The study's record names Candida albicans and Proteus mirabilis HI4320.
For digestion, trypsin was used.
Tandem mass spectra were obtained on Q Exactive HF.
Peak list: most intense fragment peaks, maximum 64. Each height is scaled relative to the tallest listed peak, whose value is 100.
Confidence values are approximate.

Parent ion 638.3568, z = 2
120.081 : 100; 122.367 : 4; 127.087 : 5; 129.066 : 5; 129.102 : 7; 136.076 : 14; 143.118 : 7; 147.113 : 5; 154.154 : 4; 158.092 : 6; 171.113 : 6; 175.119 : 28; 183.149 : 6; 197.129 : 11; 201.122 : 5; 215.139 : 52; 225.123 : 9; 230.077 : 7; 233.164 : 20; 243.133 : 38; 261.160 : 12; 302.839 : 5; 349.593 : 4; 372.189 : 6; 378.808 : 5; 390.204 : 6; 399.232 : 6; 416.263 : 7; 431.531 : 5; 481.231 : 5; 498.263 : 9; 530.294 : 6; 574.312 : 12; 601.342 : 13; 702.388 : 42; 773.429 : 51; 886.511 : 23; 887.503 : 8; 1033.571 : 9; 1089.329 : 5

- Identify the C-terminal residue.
  Arginine, i.e. R.

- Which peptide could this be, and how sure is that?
  1) ELFLATANQLR | high

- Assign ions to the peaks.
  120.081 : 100 [immonium F]; 122.367 : 4 [?]; 127.087 : 5 [?]; 129.066 : 5 [?]; 129.102 : 7 [?]; 136.076 : 14 [?]; 143.118 : 7 [?]; 147.113 : 5 [?]; 154.154 : 4 [?]; 158.092 : 6 [y1-NH3]; 171.113 : 6 [?]; 175.119 : 28 [y1]; 183.149 : 6 [?]; 197.129 : 11 [?]; 201.122 : 5 [?]; 215.139 : 52 [a2]; 225.123 : 9 [b2-H2O]; 230.077 : 7 [?]; 233.164 : 20 [internal-LF-CO]; 243.133 : 38 [b2]; 261.160 : 12 [internal-LF]; 302.839 : 5 [?]; 349.593 : 4 [?]; 372.189 : 6 [b3-H2O]; 378.808 : 5 [?]; 390.204 : 6 [b3]; 399.232 : 6 [y3-NH3]; 416.263 : 7 [y3]; 431.531 : 5 [?]; 481.231 : 5 [?]; 498.263 : 9 [?]; 530.294 : 6 [y4]; 574.312 : 12 [?]; 601.342 : 13 [y5]; 702.388 : 42 [y6]; 773.429 : 51 [y7]; 886.511 : 23 [y8]; 887.503 : 8 [?]; 1033.571 : 9 [y9]; 1089.329 : 5 [?]

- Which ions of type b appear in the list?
  b2 and b3.

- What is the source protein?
  Bifunctional uridylyltransferase/uridylyl-removing enzyme (glnD, B4F2D5, Proteus mirabilis), residues 607 to 617.